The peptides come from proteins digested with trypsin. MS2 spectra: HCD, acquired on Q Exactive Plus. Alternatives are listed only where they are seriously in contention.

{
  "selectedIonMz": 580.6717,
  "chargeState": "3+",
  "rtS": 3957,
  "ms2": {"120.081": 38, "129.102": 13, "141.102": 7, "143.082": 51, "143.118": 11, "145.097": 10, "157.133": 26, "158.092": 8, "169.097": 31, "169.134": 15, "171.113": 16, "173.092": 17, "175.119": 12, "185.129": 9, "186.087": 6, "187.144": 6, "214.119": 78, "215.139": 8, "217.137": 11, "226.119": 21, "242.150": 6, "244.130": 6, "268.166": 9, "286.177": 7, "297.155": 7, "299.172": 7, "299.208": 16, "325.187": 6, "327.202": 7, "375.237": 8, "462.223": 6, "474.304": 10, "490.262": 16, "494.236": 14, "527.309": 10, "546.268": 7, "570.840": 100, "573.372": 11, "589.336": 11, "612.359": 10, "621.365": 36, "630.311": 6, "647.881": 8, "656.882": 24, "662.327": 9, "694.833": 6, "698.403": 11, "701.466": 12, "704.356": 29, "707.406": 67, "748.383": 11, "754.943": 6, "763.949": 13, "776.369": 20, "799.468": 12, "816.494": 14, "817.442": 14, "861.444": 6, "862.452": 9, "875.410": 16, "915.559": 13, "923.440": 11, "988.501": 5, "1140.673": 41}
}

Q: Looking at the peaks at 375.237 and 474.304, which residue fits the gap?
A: With a residue mass of 99.068, valine (V) matches the gap of 99.067.

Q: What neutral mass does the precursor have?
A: M = (m/z − 1.00728) × 3 = 1738.993 Da.

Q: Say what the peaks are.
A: 143.082 b_2, 145.097 int(TA-28), 157.133 int(AL-28), 158.092 y_1-17, 173.092 int(TA), 175.119 y_1, 185.129 int(AL), 187.144 int(LT-28), 214.119 b_3, 215.139 int(LT), 226.119 int(PQ), 244.130 int(DK), 268.166 int(ALT-18), 286.177 int(ALT), 299.208 a_4, 325.187 int(PQV), 327.202 b_4, 375.237 y_3, 474.304 y_4, 570.840 y_10^2, 573.372 y_5, 612.359 y_11-18^2, 621.365 y_11^2, 647.881 y_12-18^2, 656.882 y_12^2, 698.403 y_13-18^2, 701.466 y_6, 707.406 y_13^2, 754.943 y_14-18^2, 763.949 y_14^2, 799.468 y_15^2, 816.494 y_7, 915.559 y_8, 1140.673 y_10

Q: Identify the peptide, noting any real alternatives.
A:
1) AAALTATPQVDKVVLSR (99%)
Another precursor seems to contribute: LHGGEPANFLDVGGGATK [z=3] - 490.262 y_6, 494.236 b_5, 662.327 b_7, 704.356 y_8, 776.369 b_8, 817.442 y_9, 923.440 b_9